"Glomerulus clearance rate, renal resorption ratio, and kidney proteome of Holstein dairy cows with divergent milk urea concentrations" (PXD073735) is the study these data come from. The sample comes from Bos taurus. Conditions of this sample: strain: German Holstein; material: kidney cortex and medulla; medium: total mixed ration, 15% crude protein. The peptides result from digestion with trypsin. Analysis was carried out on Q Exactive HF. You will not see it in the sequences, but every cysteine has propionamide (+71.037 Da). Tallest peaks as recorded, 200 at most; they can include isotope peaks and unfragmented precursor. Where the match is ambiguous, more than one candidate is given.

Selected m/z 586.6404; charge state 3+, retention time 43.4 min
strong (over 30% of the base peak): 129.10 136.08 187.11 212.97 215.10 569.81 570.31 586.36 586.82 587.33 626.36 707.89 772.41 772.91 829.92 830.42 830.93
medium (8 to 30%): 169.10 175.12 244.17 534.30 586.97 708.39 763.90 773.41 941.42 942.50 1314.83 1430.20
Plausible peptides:
* VDEYLAWQHTALRR, near certain, 99%
PTMs: none
Elemental formula: C79H120N24O22
Bond coverage: 7 of 13
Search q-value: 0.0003
From protein: Glutathione S-transferase theta-1 (GSTT1, Q2NL00)
Organism: Bos taurus
Identified fragments: 829.92 y13^2+, 626.36 y10^2+, 707.89 y11^2+, 772.41 y12^2+, 569.81 y9^2+, 215.10 b2, 830.42 y13^2+ isotope, 570.31 y9^2+ isotope, 136.08 Imm-Y, 187.11 a2, 772.91 y12^2+ isotope, 830.93 y13^2+ 2nd isotope, 708.39 y11^2+ isotope, 773.41 y12^2+ 2nd isotope, 175.12 y1, 534.30 y8^2+, 763.90 y12-NH3^2+